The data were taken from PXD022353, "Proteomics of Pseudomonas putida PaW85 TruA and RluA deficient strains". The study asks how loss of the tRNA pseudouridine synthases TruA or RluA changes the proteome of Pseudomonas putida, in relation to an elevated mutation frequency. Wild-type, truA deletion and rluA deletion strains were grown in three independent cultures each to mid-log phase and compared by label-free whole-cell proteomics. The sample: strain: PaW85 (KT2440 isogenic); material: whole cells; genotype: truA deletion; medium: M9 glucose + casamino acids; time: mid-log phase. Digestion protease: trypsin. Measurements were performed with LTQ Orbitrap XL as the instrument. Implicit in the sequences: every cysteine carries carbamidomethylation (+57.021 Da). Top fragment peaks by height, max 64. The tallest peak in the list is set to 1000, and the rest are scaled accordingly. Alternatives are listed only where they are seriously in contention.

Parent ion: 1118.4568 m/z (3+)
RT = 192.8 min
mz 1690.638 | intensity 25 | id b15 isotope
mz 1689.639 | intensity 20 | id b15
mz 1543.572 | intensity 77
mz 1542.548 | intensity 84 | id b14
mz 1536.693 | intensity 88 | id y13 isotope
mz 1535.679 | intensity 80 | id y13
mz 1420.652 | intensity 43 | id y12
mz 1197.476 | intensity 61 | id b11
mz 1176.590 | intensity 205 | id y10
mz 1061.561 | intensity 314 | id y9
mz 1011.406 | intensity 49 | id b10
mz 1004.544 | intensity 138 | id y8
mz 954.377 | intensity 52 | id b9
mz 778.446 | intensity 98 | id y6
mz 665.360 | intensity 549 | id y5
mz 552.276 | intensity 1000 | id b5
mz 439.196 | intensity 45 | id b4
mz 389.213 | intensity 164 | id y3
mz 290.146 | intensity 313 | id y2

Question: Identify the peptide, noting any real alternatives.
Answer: SVHDIGDDDGWDDDFEDDEDGPEIIYVRD
Estimated confidence: 99%
Lower-ranked matches: n/a

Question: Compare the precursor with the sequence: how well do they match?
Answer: Expected m/z 1118.4553; deviation +1.4 ppm.

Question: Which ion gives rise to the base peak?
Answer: The annotation at m/z 552.276 is b5, which stands for the first 5 residues (SVHDI), charge 1+.